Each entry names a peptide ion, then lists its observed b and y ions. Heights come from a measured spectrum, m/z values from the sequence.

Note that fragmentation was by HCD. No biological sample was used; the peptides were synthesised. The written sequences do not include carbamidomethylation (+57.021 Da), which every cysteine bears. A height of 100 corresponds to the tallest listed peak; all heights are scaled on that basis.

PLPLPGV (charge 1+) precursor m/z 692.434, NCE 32
211.144 41 b2
272.160 100 y3
308.197 35 b3
385.245 3 y4
421.281 27 b4
482.297 21 y5
518.334 3 b5
575.355 2 b6
595.381 4 y6

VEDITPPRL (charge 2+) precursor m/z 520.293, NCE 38
229.118 43 b2
241.658 4 y4++
288.203 4 y2
344.145 53 b3
385.256 10 y3
482.309 100 y4
558.277 1 b5
583.356 78 y5
696.440 40 y6
811.467 87 y7
940.510 21 y8

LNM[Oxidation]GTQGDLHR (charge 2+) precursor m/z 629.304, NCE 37
175.119 59 y1
228.134 42 b2
312.178 26 y2
375.170 5 b3
425.262 64 y3
515.740 5 y9++
540.289 6 y4
597.310 73 y5
725.369 51 y6
826.417 29 y7
883.438 100 y8
1030.474 5 y9

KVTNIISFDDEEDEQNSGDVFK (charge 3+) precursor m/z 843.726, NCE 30
147.113 44 y1
228.171 4 b2
294.181 98 y2
329.218 7 b3
393.250 36 y3
443.261 12 b4
447.719 4 y8++
508.277 18 y4
556.345 75 b5
565.298 48 y5
567.295 2 b10++
652.330 71 y6
669.429 100 b6
756.461 33 b7
766.373 99 y7
894.432 39 y8
903.530 18 b8
1018.557 25 b9
1023.474 32 y9
1133.584 32 b10
1138.501 70 y10
1262.626 23 b11
1267.544 24 y11
1391.669 13 b12
1506.696 4 b13
1511.613 3 y13
1626.640 3 y14

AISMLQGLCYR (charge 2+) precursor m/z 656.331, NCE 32
175.119 12 y1
185.128 29 b2
272.160 32 b3
338.182 11 y2
398.692 3 y6++
403.201 16 b4
455.234 6 y7++
498.213 21 y3
516.285 3 b5
611.297 11 y4
668.318 100 y5
796.377 97 y6
909.461 64 y7
1040.502 22 y8
1127.534 84 y9

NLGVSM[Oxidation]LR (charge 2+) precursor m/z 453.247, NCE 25
175.119 1 y1
228.134 27 b2
285.156 11 b3
288.203 2 y2
384.224 2 b4
396.226 5 y7++
435.238 2 y3
522.270 25 y4
621.339 11 y5
678.360 100 y6
791.444 1 y7

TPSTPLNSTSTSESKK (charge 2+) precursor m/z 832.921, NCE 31
147.113 11 y1
199.108 18 b2
275.208 5 y2
286.140 9 b3
362.240 9 y3
387.187 18 b4
578.314 7 y5
639.830 30 y12++
690.354 13 y13++
766.394 10 y7
782.397 23 y15++
867.442 10 y8
954.474 23 y9
1068.517 18 y10
1181.601 6 y11
1278.654 100 y12
1379.701 10 y13
1466.733 17 y14